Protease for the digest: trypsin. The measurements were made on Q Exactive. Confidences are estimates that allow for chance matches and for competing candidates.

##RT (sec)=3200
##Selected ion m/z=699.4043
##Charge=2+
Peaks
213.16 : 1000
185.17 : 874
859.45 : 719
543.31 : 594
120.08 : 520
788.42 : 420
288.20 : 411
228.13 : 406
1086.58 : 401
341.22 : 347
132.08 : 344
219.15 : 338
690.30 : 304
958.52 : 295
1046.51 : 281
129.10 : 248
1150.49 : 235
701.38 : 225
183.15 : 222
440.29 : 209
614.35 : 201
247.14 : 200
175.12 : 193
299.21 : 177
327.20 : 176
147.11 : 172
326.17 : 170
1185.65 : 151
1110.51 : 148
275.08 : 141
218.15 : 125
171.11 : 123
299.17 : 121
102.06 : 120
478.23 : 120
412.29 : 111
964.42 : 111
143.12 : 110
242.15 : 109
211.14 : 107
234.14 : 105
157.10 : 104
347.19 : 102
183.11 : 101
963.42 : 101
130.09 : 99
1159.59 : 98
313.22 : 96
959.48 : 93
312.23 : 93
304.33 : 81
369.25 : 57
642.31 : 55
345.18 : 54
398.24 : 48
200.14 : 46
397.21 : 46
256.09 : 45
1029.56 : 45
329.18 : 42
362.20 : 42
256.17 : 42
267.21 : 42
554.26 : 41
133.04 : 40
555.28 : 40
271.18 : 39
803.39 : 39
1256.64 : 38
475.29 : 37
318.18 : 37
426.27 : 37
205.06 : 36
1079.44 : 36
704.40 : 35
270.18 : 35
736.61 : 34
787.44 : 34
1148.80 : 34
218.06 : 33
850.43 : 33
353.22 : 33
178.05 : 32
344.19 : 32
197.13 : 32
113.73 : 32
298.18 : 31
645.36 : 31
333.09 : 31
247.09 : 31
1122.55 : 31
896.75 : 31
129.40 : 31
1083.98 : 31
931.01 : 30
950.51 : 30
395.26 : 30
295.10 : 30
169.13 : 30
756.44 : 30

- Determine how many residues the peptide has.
  It contains 15 residues.

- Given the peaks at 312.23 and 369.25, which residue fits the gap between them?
  Subtraction gives 57.02, which matches the residue mass of glycine (G) (57.02).

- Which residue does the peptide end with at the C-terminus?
  Lysine [K].

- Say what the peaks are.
  y1 (147.11), y2 (218.15), y3 (347.19), y5 (543.31), y6 (614.35), y7 (701.38), y8 (788.42), y9 (859.45), y10 (958.52), y11 (1029.56), y12 (1086.58), y13 (1185.65), b2 (213.16), b3 (312.23), b4 (369.25), b5 (440.29), y1-H2O (129.10), y1-NH3 (130.09), y2-H2O (200.14), y3-H2O (329.18), a2 (185.17), a5 (412.29), int AV-CO (143.12), int VG (157.10), int PV-CO (169.13), int AV (171.11), int PV (197.13), int VGA (228.13), int AVA (242.15), int VVG (256.17), int GAVA (299.17), int PVE (326.17), int VVGA (327.20), int VASS (345.18), int APVE (397.21), E immonium (102.06)

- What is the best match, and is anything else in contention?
  LVVGAVASSAPVEAK [99%]
Probably co-isolated: VFADC(cam)LPDSSER (2+), giving y1 (175.12), b2 (247.14), b3 (318.18), y4 (478.23), y6 (690.30), y7 (803.39), y8 (963.42)